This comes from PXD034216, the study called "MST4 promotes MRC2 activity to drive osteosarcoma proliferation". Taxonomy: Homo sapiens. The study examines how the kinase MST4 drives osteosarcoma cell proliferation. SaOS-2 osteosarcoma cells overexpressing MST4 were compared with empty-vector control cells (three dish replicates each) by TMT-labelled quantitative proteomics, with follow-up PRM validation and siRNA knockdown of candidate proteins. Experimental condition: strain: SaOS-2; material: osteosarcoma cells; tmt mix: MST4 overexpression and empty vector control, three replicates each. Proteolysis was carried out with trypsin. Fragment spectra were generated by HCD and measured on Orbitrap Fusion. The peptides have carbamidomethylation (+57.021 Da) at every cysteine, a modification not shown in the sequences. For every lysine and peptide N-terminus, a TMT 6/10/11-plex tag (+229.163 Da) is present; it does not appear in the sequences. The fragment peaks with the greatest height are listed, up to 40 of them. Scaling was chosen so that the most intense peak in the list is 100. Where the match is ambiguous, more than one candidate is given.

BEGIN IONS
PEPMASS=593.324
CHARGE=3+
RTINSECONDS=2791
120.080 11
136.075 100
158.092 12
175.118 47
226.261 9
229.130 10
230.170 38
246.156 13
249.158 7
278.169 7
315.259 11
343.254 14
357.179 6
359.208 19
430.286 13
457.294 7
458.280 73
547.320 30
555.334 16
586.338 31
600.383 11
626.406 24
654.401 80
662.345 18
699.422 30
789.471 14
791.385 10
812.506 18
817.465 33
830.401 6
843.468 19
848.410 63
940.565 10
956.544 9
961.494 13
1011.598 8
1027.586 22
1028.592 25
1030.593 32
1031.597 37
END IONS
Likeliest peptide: EVPVYIGEDSTIAR, 99%
Chemical formula: C76[13C]4H129N18[15N]O26
Matched intensity: 64%
Bonds covered: 10 of 13
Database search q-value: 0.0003
Precursor neutral mass: 1776.950 Da
Annotated peaks: 136.075 [imm(Y)], 654.401 [b4], 458.280 [b2], 848.410 [y8], 175.118 [y1], 230.170 [cleaved tag], 817.465 [b5], 547.320 [y5], 626.406 [a4], 662.345 [y6], 555.334 [b3], 789.471 [a5], 430.286 [a2], 246.156 [y2], 961.494 [y9], 158.092 [y1-NH3], 229.130 [y2-NH3], 791.385 [y7], 830.401 [y8-H2O]